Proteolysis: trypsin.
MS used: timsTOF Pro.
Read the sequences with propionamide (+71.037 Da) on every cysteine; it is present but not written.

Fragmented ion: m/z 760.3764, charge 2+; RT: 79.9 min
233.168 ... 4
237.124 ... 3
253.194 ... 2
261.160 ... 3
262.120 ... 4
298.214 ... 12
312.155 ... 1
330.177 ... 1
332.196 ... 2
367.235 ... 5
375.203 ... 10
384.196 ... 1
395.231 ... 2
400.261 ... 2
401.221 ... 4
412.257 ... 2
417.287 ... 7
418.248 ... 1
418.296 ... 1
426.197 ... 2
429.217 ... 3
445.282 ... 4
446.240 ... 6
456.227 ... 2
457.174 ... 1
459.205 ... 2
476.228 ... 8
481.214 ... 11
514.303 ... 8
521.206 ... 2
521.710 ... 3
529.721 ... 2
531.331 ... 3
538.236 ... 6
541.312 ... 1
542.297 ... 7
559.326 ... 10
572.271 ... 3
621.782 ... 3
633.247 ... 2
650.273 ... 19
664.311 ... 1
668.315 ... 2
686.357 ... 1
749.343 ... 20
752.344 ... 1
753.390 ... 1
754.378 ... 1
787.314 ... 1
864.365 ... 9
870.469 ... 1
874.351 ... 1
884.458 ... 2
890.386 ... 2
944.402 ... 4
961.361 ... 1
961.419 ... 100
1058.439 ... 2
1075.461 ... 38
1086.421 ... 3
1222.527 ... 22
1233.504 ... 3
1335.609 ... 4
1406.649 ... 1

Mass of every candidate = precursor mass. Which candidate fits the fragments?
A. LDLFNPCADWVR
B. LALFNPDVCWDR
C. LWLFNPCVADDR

It's B: LALFNPDVCWDR. b and y ions matched in the spectrum: 1 for A, 16 for B and 1 for C.

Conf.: 99%
Peak annotations: internal-LF = 261.16, internal-FN = 262.12, b3+ = 298.21, internal-PDV = 312.16, internal-ALF = 332.20, internal-LFN = 375.20, a4+ = 417.29, internal-NPDV = 426.20, b4+ = 445.28, internal-ALFN = 446.24, y3-NH3+ = 459.21, y3+ = 476.23, y7++ = 481.21, y8-NH3++ = 529.72, a5+ = 531.33, y8++ = 538.24, b5-H2O+ = 541.31, b5-NH3+ = 542.30, b5+ = 559.33, y4-NH3+ = 633.25, y4+ = 650.27, y10++ = 668.32, y5+ = 749.34, b7-H2O+ = 753.39, b7-NH3+ = 754.38, internal-PDVCWD = 787.31, y6+ = 864.37, b8+ = 870.47, y7-NH3+ = 944.40, y7+ = 961.42, y8-NH3+ = 1058.44, y8+ = 1075.46, y9+ = 1222.53, y10+ = 1335.61, y11+ = 1406.65